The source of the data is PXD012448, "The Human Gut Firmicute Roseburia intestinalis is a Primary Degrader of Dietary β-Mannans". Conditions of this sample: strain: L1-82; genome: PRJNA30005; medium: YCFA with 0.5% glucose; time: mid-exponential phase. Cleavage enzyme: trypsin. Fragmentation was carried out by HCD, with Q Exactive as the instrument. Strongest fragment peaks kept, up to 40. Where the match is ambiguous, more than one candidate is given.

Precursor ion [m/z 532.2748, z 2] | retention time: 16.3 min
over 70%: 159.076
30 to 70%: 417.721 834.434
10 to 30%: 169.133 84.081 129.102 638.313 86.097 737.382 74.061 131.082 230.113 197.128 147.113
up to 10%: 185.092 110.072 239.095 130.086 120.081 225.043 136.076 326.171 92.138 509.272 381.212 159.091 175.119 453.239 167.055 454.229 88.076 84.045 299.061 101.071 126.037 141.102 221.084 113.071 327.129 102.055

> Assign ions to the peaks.
147.113 y1, 381.212 y3, 509.272 y4, 638.313 y5, 737.382 y6, 834.434 y7, 417.721 y7^2, 453.239 y8^2, 159.076 b2, 230.113 b3, 129.102 y1-H2O, 130.086 y1-NH3, 74.061 a1, 131.082 a2, 169.133 int. PV-CO, 197.128 int. PV, 326.171 int. PVE, 454.229 int. PVEQ, 84.045 imm. E-H2O, 84.081 imm. K-NH3, 101.071 imm. Q, 102.055 imm. E, 120.081 imm. F

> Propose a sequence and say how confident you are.
TGAPVEQSFK
Confidence: confident
Runners-up: -

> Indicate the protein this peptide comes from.
Cys-tRNA(Pro)/Cys-tRNA(Cys) deacylase (ROSINTL182_06210, C7G8I4), residues 46 to 55; it is shared, with other genes numbering 1.

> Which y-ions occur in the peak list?
y1, y3, y4, y5, y6, y7 and y8.

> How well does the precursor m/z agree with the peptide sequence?
Theoretical m/z = 532.2746, thus error = +0.4 ppm.

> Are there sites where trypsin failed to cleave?
None present.